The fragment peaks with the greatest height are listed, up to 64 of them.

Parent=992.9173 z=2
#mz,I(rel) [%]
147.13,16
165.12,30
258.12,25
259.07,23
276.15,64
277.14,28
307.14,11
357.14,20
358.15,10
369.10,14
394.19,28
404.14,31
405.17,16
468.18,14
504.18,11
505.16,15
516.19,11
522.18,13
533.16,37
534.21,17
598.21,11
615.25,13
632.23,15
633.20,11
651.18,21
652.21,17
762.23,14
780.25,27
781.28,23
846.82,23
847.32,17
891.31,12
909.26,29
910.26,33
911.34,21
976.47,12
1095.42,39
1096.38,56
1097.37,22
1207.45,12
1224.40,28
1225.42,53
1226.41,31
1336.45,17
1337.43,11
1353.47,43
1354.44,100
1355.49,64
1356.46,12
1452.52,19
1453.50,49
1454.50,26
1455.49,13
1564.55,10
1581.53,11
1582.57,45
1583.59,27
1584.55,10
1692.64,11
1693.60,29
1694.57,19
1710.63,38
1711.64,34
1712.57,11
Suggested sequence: FQQEVEEWEEEQSC[Carbamidomethyl]K
Conf.: 0.99
Modifications: carbamidomethylation on C14; Molecular formula: C84H121N21O33S; Calculated monoisotopic mass: 1983.8156 Da; Source protein: Ubiquitin carboxyl-terminal hydrolase 28 (Usp28, Q5I043); Location: 694-708; Observed mass: 1983.820 Da
Identified fragments: y1 (147.13), y2 (307.14), y3 (394.19), y4 (522.18), y5 (651.18), y6 (780.25), y7 (909.26), y8 (1095.42), y9 (1224.40), y10 (1353.47), y11 (1452.52), y12 (1581.53), b2 (276.15), b3 (404.14), b4 (533.16), b5 (632.23), y4-18 (504.18), y6-18 (762.23), y7-18 (891.31), y9-17 (1207.45), y10-17 (1336.45), y12-17 (1564.55), y13-17 (1692.64), b2-18 (258.12), b4-17 (516.19), b5-17 (615.25), a4 or y4-17 (505.16), b4 M+1 (534.21), y10-17 M+1 (1337.43)

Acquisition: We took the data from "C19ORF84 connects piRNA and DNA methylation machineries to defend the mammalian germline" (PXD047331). The material is from Mus musculus. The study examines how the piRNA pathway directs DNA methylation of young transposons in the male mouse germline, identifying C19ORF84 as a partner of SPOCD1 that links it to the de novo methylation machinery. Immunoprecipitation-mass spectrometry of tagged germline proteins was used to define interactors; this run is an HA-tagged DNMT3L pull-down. Proteins were proteolysed with trypsin. MS/MS on Orbitrap Fusion Lumos, fragmentation by HCD. The fragment scans are low resolution (about ±0.5 m/z).